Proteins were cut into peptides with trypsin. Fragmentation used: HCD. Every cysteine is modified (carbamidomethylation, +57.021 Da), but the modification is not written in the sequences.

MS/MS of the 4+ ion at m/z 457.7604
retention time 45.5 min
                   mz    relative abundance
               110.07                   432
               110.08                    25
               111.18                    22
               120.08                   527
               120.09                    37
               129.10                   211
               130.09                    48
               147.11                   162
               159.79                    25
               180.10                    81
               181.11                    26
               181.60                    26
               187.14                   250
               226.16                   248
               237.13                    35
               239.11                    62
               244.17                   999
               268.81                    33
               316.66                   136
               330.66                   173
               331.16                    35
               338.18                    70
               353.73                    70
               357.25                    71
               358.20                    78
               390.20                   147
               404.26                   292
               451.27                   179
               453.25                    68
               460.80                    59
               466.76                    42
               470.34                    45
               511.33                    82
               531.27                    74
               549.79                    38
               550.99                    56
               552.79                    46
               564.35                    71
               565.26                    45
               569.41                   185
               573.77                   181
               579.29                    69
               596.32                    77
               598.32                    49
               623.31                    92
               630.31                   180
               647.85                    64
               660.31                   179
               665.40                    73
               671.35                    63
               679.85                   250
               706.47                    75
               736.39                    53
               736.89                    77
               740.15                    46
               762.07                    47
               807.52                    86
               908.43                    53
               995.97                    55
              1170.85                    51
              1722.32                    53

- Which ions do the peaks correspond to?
  m/z 147.11: y1
m/z 244.17: y2
m/z 357.25: y3
m/z 470.34: y4
m/z 569.41: y5
m/z 706.47: y6
m/z 353.73: y6^2
m/z 807.52: y7
m/z 404.26: y7^2
m/z 460.80: y8^2
m/z 511.33: y9^2
m/z 531.27: b4
m/z 660.31: b5
m/z 330.66: b5^2
m/z 908.43: b7
m/z 630.31: b10^2
m/z 679.85: b11^2
m/z 736.39: b12^2
m/z 129.10: y1-H2O
m/z 130.09: y1-NH3
m/z 226.16: y2-H2O
m/z 596.32: b5-CH4SO
m/z 552.79: b9-H2O^2
m/z 453.25: parent-H2O^4
m/z 237.13: internal-HV
m/z 239.11: internal-TH
m/z 338.18: internal-THV
m/z 451.27: internal-ITHV
m/z 110.07: imm. H
m/z 120.08: imm. F

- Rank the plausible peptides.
  LM(+15.99)RNEFTITHVLIPK [secure, 99%]

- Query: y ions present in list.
  y1, y2, y3, y4, y5, y6, y7, y8 and y9.

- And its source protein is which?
  STAM-binding protein (STAMBP, O95630), residues 289 to 303.